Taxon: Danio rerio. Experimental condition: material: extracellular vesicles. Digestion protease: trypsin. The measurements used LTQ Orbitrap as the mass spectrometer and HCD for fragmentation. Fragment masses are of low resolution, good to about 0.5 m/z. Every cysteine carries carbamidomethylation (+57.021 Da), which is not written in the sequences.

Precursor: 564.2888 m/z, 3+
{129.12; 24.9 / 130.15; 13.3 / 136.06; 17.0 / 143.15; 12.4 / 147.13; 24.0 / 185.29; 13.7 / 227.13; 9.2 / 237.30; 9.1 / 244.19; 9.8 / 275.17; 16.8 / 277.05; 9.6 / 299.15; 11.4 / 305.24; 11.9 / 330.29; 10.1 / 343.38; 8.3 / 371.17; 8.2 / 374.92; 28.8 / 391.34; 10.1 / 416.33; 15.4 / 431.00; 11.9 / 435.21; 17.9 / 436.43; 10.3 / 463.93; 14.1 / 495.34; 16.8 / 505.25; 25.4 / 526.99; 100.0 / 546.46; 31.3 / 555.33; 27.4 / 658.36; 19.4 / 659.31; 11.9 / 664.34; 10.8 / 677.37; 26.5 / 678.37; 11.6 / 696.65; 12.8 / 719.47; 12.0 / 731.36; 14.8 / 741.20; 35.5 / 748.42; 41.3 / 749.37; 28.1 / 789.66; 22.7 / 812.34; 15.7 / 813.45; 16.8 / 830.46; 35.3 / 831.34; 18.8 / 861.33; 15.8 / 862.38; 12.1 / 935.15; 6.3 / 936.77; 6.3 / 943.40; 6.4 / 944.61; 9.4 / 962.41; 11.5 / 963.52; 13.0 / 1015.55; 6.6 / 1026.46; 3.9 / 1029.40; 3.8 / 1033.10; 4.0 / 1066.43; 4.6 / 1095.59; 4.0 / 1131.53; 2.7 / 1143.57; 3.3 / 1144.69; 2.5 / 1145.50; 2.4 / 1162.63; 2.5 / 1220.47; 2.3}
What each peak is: {"147.13": "y1", "275.17": "y2", "435.21": "y3", "677.37": "y5", "748.42": "y6", "374.92": "y6^2+", "962.41": "y8", "1162.63": "y10", "741.20": "y13^2+", "789.66": "y14^2+", "526.99": "y14^3+", "658.36": "b6", "830.46": "b8", "943.40": "b9", "1143.57": "b11", "129.12": "y1-H2O", "731.36": "y6-NH3", "1015.55": "y9-H2O", "812.34": "b8-H2O", "678.37": "y5 13C", "831.34": "b8 13C", "1144.69": "b11 13C"}
Proposed sequence: LPGM[Oxidation]NEATLAEICKK - 98%
Elemental formula: C71H123N19O24S2
Monoisotopic mass: 1689.8430 Da
Mass error: +0.9 ppm
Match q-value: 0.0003
Order not shown by the fragments: G3-N5